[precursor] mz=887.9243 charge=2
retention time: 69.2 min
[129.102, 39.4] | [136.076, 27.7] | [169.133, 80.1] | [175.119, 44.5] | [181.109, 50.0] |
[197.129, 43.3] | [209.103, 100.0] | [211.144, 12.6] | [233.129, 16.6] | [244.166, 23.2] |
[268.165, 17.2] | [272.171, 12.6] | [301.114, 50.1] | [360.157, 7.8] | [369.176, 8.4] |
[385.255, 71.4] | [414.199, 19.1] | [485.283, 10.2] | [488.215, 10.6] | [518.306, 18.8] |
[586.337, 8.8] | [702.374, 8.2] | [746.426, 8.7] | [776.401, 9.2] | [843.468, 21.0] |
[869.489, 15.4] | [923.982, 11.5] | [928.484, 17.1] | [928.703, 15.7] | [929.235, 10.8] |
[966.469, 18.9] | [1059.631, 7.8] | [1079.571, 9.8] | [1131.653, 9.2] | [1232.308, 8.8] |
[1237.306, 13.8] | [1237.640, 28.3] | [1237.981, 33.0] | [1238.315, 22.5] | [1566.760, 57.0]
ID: HAPDFQITYCVDPLR
Reliability: 0.70
Observed mass: 1773.834 Da
Marked peaks: 175.119 = y1, 385.255 = y3, 966.469 = y8, 1079.571 = y9, 1566.760 = y13, 209.103 = b2, 181.109 = a2, 360.157 = int(PDF), 488.215 = int(PDFQ), 136.076 = imm Y

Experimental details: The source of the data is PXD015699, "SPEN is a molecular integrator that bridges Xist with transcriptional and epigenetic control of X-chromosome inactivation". Taxonomy: Mus musculus. Recorded for this sample: material: nuclear extract; extract: GFP-trap immunoprecipitate. Protease for the digest: trypsin. Instrument: Q Exactive HF-X; fragmentation: HCD.